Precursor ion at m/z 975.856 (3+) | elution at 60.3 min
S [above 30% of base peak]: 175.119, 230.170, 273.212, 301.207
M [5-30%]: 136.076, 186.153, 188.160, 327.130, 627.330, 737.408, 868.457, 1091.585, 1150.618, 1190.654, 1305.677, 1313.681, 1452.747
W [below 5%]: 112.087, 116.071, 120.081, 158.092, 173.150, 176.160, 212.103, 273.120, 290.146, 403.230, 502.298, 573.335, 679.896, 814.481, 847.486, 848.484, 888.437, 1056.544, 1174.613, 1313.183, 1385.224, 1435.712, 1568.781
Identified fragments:
| m/z | ion |
|---|---|
| 112.087 | R-NH3 immonium |
| 120.081 | F immonium |
| 136.076 | Y immonium |
| 158.092 | y1-NH3 |
| 175.119 | y1 |
| 212.103 | PN internal |
| 230.170 | whole tag |
| 273.120 | y2-NH3 |
| 273.212 | a1 |
| 290.146 | y2 |
| 301.207 | b1 |
| 327.130 | PND internal |
| 403.230 | y3 |
| 502.298 | y4 |
| 573.335 | y5 |
| 627.330 | b4 |
| 679.896 | b8^2+ |
| 737.408 | b9^2+ |
| 814.481 | y7 |
| 868.457 | b11^2+ |
| 888.437 | b6 |
| 1056.544 | b15^2+ |
| 1091.585 | y10 |
| 1190.654 | y11 |
| 1305.677 | y12 |
| 1313.183 | y21^2+ |
| 1313.681 | y21^2+ isotope |
| 1435.712 | y13-NH3 |
| 1452.747 | y13 |
Candidate sequences:
1. (+229.16)-APNDFNLK(+229.16)DFN(+0.98)VGGYIQAVLDR (prob. 99%)
Formula: C127[13C]8H207N31[15N]2O39; Calculated monoisotopic mass: 2924.5438 Da; Intensity explained: 88%; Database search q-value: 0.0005; Neutral mass: 2924.546 Da

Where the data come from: This sample is of Mus musculus origin. Sample details: strain: C57BL/6 background; material: tibialis anterior muscle; health: mixed: healthy and Duchenne muscular dystrophy models; time: 16 weeks of age; multiplexed genotypes: wild type, mdx, mdx52 (3 mice each); fraction: IEF fraction 24. Enzymatic digestion was performed using trypsin. The fragmentation method was HCD, and the measurements were made on Q Exactive.